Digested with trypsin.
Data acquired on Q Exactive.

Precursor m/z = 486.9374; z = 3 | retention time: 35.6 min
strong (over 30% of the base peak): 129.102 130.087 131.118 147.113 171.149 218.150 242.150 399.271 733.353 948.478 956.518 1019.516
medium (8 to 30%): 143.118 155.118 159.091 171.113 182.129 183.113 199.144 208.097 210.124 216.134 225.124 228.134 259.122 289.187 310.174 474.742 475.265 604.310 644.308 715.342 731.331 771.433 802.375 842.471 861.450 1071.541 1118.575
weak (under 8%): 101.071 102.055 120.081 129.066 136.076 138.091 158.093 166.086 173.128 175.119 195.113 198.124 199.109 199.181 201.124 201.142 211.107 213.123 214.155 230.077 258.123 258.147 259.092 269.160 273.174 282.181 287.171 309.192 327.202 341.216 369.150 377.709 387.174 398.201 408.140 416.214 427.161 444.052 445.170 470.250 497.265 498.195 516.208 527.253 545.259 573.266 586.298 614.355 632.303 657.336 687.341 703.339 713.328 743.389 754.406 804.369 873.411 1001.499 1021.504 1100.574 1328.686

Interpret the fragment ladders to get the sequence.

Converting the precursor at m/z 486.9374 (3+) to neutral mass gives 1457.790 Da.

For the y series, read from the C-terminus and start from water plus a proton (19.018):
y1 147.113: +128.095 = K
y2 218.150: +71.037 = A
y3 289.187: +71.037 = A
y4 475.265: +186.078 = W
y5 604.310: +129.045 = E
y6 733.353: +129.043 = E
y7 861.450: +128.097 = K
y8 948.478: +87.028 = S
y9 1019.516: +71.038 = A
y10 1118.575: +99.059 = V
From the last y ion to the whole peptide (MH+): 340.22 = residues left unassigned

The b ions, taken from the N-terminus, build up from a proton (1.007):
b2 242.150: +241.143 = a gap consistent with L/I + Q
b3 341.216: +99.066 = V

Reading, N- to C-terminus: [gap 241.143]VVASKEEWAAK (unresolved stretches are given as masses).

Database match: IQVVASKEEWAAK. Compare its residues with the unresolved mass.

The gap of 241.143 is IQ, calculated 241.143.
Total: 1457.788 Da calculated, 1457.790 Da from the precursor.

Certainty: confident, 99%
Ion assignments: y1-H2O = 129.102 | y9 = 1019.516 | b2 = 242.150 | y6 = 733.353 | y2 = 218.150 | y1 = 147.113 | y8 = 948.478 | y1-NH3 = 130.087 | y7 = 861.450 | y10 = 1118.575 | y4 = 475.265 | imm. W = 159.091 | b2-NH3 = 225.124 | y3 = 289.187 | y5 = 604.310 | y6-H2O = 715.342 | y8++ = 474.742 | internal EEW = 445.170 | y12-NH3 = 1328.686 | internal ASKE = 416.214 | imm. Q = 101.071 | imm. E = 102.055 | y10-H2O = 1100.574 | b3 = 341.216 | internal EEW-H2O = 427.161 | internal EEWA = 516.208 | internal VAS = 258.147 | y2-NH3 = 201.124 | y5-H2O = 586.298 | internal QVV = 327.202 | internal ASK-H2O = 269.160 | a2 = 214.155 | y9-H2O = 1001.499 | internal ASK = 287.171 | internal KEEW = 573.266